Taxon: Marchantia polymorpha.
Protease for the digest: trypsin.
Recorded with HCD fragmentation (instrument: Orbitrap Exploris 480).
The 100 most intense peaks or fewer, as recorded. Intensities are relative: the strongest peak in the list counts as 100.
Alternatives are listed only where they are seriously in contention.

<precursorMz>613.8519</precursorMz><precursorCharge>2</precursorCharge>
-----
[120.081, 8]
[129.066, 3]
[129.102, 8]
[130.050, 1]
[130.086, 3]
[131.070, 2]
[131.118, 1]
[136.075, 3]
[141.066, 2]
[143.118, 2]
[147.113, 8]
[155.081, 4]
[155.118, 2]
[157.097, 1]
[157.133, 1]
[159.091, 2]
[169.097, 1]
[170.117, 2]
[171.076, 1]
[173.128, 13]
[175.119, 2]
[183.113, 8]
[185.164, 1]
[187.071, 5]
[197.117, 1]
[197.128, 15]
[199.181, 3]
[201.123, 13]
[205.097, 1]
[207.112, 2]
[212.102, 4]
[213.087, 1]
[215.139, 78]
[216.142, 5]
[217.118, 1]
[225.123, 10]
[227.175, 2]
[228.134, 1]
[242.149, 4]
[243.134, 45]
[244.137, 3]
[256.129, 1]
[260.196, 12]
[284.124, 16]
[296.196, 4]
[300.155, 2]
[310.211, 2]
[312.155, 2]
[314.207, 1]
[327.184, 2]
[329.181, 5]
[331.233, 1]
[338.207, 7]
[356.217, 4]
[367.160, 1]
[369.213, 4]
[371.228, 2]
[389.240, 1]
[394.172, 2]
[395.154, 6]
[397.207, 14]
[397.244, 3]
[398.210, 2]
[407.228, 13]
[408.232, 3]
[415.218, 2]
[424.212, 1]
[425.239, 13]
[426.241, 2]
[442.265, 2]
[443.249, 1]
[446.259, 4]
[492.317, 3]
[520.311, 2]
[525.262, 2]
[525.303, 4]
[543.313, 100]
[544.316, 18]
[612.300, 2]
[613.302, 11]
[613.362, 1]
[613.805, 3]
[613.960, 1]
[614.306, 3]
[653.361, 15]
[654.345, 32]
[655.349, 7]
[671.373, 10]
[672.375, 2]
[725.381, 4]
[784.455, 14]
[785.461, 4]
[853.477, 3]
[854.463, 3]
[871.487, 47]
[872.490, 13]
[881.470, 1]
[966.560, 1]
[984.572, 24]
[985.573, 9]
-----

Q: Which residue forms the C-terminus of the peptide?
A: Lysine, K.

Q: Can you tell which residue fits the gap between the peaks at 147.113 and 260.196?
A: A difference of 113.083 is observed; it matches leucine or isoleucine (L/I), residue mass 113.084.

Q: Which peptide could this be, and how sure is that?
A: ELLSIQPGELK, 0.99

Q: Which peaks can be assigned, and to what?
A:
y1-H2O: 129.10
y1-NH3: 130.09
y1: 147.11
PG internal: 155.08
LS-CO internal: 173.13
LS-H2O internal: 183.11
GE internal: 187.07
LL-CO internal: 199.18
LS internal: 201.12
a2: 215.14
a2 iso1: 216.14
b2-H2O: 225.12
LL internal: 227.18
IQ internal: 242.15
b2: 243.13
b2 iso1: 244.14
y2: 260.20
PGE internal: 284.12
LLS-H2O internal: 296.20
GEL internal: 300.16
LLS internal: 314.21
y6-H2O^2: 327.18
SIQ internal: 329.18
b3-H2O: 338.21
b3: 356.22
y3-H2O: 371.23
y3: 389.24
PGEL internal: 397.21
PGEL internal iso1: 398.21
b4-H2O: 425.24
b4-H2O iso1: 426.24
LSIQ internal: 442.27
b4: 443.25
y4: 446.26
y5-H2O: 525.30
y5: 543.31
y5 iso1: 544.32
y6-H2O: 653.36
y6-NH3: 654.35
y6-NH3 iso1: 655.35
y6: 671.37
y6 iso1: 672.38
y7: 784.46
y7 iso1: 785.46
y8-H2O: 853.48
y8-NH3: 854.46
y8: 871.49
y8 iso1: 872.49
y9-H2O: 966.56
y9: 984.57
y9 iso1: 985.57

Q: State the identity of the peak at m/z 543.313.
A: The signal at m/z 543.313 corresponds to y5, namely the last 5 residues (PGELK), charge 1+.

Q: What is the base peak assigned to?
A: Assignment for m/z 543.313: y5, i.e. the last 5 residues (PGELK), charge 1+.